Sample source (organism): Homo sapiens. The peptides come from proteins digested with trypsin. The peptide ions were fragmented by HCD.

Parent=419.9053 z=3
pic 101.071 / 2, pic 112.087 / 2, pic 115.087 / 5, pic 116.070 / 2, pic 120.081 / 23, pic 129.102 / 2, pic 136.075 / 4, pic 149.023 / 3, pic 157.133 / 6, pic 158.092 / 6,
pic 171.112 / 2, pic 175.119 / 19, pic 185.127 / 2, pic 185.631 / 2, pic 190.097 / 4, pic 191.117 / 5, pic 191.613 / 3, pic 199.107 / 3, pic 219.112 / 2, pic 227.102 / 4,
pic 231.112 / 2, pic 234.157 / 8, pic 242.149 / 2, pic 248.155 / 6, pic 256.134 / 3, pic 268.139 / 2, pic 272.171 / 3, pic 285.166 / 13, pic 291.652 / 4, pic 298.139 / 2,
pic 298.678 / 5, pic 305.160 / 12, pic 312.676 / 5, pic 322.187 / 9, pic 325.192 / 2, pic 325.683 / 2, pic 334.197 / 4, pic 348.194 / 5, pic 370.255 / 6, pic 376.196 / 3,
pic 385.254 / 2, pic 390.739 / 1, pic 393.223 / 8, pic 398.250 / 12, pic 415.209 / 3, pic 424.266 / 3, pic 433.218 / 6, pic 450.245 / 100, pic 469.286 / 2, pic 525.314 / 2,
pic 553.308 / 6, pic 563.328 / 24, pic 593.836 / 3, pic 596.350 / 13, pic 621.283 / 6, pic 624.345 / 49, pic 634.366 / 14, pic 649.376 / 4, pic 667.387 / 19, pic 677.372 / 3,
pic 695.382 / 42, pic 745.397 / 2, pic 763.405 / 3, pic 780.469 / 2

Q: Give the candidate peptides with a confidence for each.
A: AGRLPEALGAFR (high, 99%)

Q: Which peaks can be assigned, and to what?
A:
* 175.119 = y1
* 322.187 = y2
* 393.223 = y3
* 450.245 = y4
* 563.328 = y5
* 634.366 = y6
* 763.405 = y7
* 593.836 = y11^2+
* 285.166 = b3
* 398.250 = b4
* 248.155 = b5^2+
* 624.345 = b6
* 312.676 = b6^2+
* 695.382 = b7
* 348.194 = b7^2+
* 158.092 = y1-NH3
* 305.160 = y2-NH3
* 376.196 = y3-NH3
* 433.218 = y4-NH3
* 745.397 = y7-H2O
* 268.139 = b3-NH3
* 191.117 = b4-NH3^2+
* 677.372 = b7-H2O
* 101.071 = a2
* 370.255 = a4
* 596.350 = a6
* 667.387 = a7
* 157.133 = int AL-CO
* 171.112 = int LG
* 185.127 = int AL
* 199.107 = int PE-CO
* 219.112 = int AF
* 227.102 = int PE
* 242.149 = int ALG
* 298.139 = int PEA
* 424.266 = int GRLP
* 112.087 = R-NH3 immonium
* 120.081 = F immonium

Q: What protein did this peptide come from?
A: LON peptidase N-terminal domain and RING finger protein 2 (LONRF2, Q1L5Z9), residues 71 to 82.

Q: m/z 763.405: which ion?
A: The peak at m/z 763.405 belongs to y7, i.e. the last 7 residues (EALGAFR), charge 1+.

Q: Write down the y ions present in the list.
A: y1, y2, y3, y4, y5, y6, y7 and y11.